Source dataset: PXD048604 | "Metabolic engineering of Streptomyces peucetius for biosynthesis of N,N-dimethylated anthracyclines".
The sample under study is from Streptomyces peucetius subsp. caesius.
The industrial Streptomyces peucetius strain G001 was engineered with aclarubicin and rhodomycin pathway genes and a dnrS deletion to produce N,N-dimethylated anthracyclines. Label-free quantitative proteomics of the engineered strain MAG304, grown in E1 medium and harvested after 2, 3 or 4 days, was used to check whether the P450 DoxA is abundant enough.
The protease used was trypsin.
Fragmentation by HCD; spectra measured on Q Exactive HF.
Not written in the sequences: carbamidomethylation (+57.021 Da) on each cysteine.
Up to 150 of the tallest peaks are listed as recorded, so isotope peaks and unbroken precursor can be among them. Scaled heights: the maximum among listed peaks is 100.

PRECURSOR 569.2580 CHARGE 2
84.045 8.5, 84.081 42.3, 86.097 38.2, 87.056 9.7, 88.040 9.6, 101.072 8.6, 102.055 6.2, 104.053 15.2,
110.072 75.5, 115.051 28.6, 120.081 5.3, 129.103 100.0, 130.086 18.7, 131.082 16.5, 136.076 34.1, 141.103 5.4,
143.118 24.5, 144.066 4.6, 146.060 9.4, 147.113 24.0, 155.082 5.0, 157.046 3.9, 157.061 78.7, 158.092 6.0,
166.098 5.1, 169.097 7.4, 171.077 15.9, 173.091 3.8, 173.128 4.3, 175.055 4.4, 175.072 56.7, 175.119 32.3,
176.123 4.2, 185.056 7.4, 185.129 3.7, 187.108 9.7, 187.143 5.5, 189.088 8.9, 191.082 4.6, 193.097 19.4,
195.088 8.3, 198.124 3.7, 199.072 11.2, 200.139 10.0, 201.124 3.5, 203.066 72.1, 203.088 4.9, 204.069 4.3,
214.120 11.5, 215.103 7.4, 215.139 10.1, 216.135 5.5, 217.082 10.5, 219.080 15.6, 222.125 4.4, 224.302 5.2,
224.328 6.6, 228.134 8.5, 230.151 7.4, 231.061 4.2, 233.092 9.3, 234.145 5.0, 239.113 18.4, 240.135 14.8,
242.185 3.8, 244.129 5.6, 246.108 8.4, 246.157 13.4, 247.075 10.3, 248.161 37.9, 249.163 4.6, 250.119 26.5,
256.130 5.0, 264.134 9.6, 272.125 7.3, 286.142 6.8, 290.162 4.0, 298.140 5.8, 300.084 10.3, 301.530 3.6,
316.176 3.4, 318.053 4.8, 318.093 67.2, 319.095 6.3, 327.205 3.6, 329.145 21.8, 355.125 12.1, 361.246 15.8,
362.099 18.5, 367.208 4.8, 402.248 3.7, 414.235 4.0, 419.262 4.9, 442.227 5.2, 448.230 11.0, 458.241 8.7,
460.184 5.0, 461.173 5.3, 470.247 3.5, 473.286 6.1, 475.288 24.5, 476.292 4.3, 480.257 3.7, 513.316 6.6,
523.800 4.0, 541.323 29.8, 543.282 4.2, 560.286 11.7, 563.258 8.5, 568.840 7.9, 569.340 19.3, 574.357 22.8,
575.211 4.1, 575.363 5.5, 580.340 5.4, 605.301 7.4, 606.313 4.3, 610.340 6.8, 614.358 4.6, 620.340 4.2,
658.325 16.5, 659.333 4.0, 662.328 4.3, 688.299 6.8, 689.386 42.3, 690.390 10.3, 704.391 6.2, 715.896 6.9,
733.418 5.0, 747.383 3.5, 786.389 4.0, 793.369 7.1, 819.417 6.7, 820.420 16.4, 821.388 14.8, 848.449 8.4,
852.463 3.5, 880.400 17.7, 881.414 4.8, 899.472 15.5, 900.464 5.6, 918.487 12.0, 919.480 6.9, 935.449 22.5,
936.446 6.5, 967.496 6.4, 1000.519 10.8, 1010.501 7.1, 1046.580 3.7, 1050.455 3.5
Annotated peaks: imm(K-NH3) (84.081), imm(L/I) (86.097), imm(N) (87.056), imm(D) (88.040), imm(M) (104.053), y1-H2O (129.103), y1-NH3 (130.086), y1 (147.113), a2 (175.072), b2-H2O (185.056), b2 (203.066), b2 iso1 (204.069), y2-H2O (230.151), y2 (248.161), y2 iso1 (249.163), b3-H2O (300.084), b3 (318.093), b3 iso1 (319.095), internal VNI (327.205), internal DVN (329.145), y3 (361.246), internal DDM (362.099), internal DVNI (442.227), internal MDVN (460.184), internal DMDV (461.173), y4 (475.288), y4 iso1 (476.292), y5 (574.357), y5 iso1 (575.363), y6 (689.386), y6 iso1 (690.390), y7 (820.420), y8 (935.449), y8 iso1 (936.446)
First choice: SDDMDVNITK
Assignment confidence: 99%
Modified residues: none
Formula: C45H76N12O20S
Calculated mass: 1136.5020 Da
Explained intensity: 40%
Observed mass: 1136.501 Da
Order taken from the database: S1-D2